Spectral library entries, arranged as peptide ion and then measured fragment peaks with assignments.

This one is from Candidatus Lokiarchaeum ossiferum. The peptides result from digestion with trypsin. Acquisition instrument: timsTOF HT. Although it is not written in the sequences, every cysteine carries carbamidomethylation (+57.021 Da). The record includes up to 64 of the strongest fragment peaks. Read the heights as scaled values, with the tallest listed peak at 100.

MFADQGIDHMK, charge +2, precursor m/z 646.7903
1014.466 / 100 [y9]
700.346 / 65 [y6]
943.428 / 48 [y8]
811.379 / 42 [y7-NH3]
251.118 / 38 [a2]
530.236 / 29 [y4]
581.272 / 22 [y10^2]
951.448 / 21
643.323 / 19 [y5]
881.417 / 18
279.116 / 17 [b2]
350.148 / 16 [b3]
1162.545 / 15
880.426 / 13
465.187 / 12
1161.528 / 11 [y10]
829.405 / 10
455.252 / 10
1064.532 / 10
508.242 / 10
638.288 / 10
1015.488 / 9
792.359 / 9
269.105 / 9 [internal HM]
324.195 / 9
465.179 / 9 [b4]
305.131 / 8
734.301 / 8
880.381 / 8
1015.442 / 8 [b9]
908.382 / 7
765.381 / 7
201.125 / 7
810.392 / 7 [y7-H2O]
638.276 / 7 [prec-NH3^2]
351.157 / 7
573.251 / 7 [y10-NH3^2 isotope]
581.257 / 7
1064.551 / 7
510.259 / 6
251.104 / 6
651.268 / 6
765.398 / 6
666.269 / 6
454.698 / 6
637.863 / 6
334.141 / 6 [internal FAD]
572.754 / 6 [y10-NH3^2]
828.413 / 6 [y7]
572.775 / 5
512.260 / 5
507.734 / 5 [y9^2]
927.428 / 5
508.220 / 5 [b9^2]
604.314 / 5
572.252 / 5
629.822 / 5
885.399 / 5
956.384 / 5
510.274 / 5
315.130 / 5 [internal ADQ]
687.288 / 5
1162.511 / 5
280.113 / 5
P(correct): 99%

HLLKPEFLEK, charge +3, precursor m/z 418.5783
506.278 / 100
619.359 / 67
648.385 / 57
375.233 / 37
501.317 / 30
762.401 / 27 [y6]
649.397 / 18
536.313 / 17 [y4]
718.420 / 17 [b6]
475.791 / 14
665.353 / 13 [y5]
364.231 / 13 [b3]
402.250 / 13
506.267 / 12
227.100 / 12
246.130 / 11
603.360 / 11
910.532 / 10
346.219 / 10 [b3-H2O]
374.172 / 10
649.377 / 10
615.345 / 10
217.082 / 9
502.313 / 9
654.382 / 8
488.265 / 8
360.217 / 7
909.523 / 7
520.815 / 7
323.211 / 7
512.812 / 7
366.261 / 7
327.693 / 6
295.692 / 6
243.123 / 6
381.700 / 6
471.776 / 6
332.193 / 6
384.158 / 6
865.492 / 6 [b7]
362.210 / 6
411.283 / 6
414.758 / 6
377.732 / 6
781.445 / 6
508.265 / 6
489.788 / 6 [b8^2]
218.134 / 6
220.130 / 6
489.799 / 6
616.297 / 6
252.144 / 5
423.256 / 5
345.720 / 5
251.144 / 5
389.237 / 5 [y3]
365.241 / 5
381.709 / 5 [y6^2]
402.270 / 5
445.964 / 5
386.224 / 5
512.313 / 5
511.808 / 5
312.157 / 5
P(correct): 99%

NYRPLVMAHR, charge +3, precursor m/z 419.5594
514.255 / 100 [y4]
383.213 / 78 [y3]
743.420 / 78 [b6]
468.252 / 27
668.371 / 27
434.213 / 26 [b3]
616.353 / 25 [a5]
620.317 / 23
645.357 / 23
636.707 / 21
275.489 / 21
497.230 / 20 [y4-NH3]
644.349 / 20 [b5]
383.141 / 18
597.314 / 18
535.784 / 17
656.850 / 16
386.120 / 16
628.323 / 15
531.268 / 15 [b4]
571.826 / 15
294.174 / 14
343.152 / 14
311.989 / 13
490.274 / 13
540.297 / 13
681.374 / 13
250.114 / 13 [a2]
436.186 / 13
562.799 / 13
613.331 / 12
192.095 / 12
564.798 / 12
536.293 / 12
307.664 / 12
739.397 / 11
313.186 / 11
586.314 / 11
616.341 / 11
650.361 / 11
454.874 / 11
715.397 / 11
613.318 / 11 [y5]
382.223 / 11
417.183 / 11
499.189 / 11
516.250 / 11
313.153 / 11
447.530 / 11
490.285 / 11 [y8^2]
515.250 / 11
394.032 / 10
493.659 / 10
716.424 / 10
417.193 / 10 [b3-NH3]
567.326 / 10
750.358 / 10
367.182 / 10
367.190 / 10
571.816 / 9 [y9^2]
846.459 / 9
786.378 / 9
384.875 / 9
451.232 / 9
P(correct): 99%